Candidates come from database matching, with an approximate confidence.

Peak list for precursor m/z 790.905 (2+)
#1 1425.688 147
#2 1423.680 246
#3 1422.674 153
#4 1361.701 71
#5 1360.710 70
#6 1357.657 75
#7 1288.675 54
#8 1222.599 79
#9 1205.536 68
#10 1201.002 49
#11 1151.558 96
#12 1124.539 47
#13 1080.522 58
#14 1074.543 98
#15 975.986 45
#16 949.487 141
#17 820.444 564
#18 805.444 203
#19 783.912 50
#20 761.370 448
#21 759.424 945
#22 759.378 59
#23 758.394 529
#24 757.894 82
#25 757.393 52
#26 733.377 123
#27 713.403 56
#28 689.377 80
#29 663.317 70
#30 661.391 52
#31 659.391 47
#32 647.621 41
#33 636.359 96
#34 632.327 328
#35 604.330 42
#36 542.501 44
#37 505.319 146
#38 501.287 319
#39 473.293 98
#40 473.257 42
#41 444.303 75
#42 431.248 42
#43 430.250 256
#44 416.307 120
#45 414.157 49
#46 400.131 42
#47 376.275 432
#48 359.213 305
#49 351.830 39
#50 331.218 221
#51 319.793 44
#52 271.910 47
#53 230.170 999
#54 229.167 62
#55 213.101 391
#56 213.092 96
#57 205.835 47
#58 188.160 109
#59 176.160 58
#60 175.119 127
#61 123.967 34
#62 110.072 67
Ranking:
1) [TMT6plex]-EAAMEPSMEK[TMT6plex] | 0.99
Elemental formula: C61[13C]8H115N13[15N]2O22S2
Calculated mass: 1579.7992 Da
Explained intensity: 50%
Species: Equus caballus
Neutral mass: 1579.795 Da
Order taken from the database: P6-S7
Annotation:
y1 +K[TMT6plex] 376.275
y2 +E 505.319
y3 +M 636.359
y5 +PS 820.444
y6 +E 949.487
y7 +M 1080.522
y8 +A 1151.558
y9 +A 1222.599
b1 +[TMT6plex]-E 359.213
b2 +A 430.250
b3 +A 501.287
b4 +M 632.327
b5 +E 761.370
b9 1205.536
a1 331.218
a3 473.293
a4 604.330
a5 733.377
cleaved tag 230.170
b2 13C 431.248

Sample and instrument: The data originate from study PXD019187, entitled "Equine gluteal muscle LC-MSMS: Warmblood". The sample originates from Equus caballus. The sample: strain: Warmblood; material: gluteus medius muscle; mixed groups: myofibrillar myopathy and control horses in one TMT10 set; extract: RIPA buffer protein extract, tryptic peptides. The proteins were cleaved with trypsin. Instrument used: Q Exactive HF.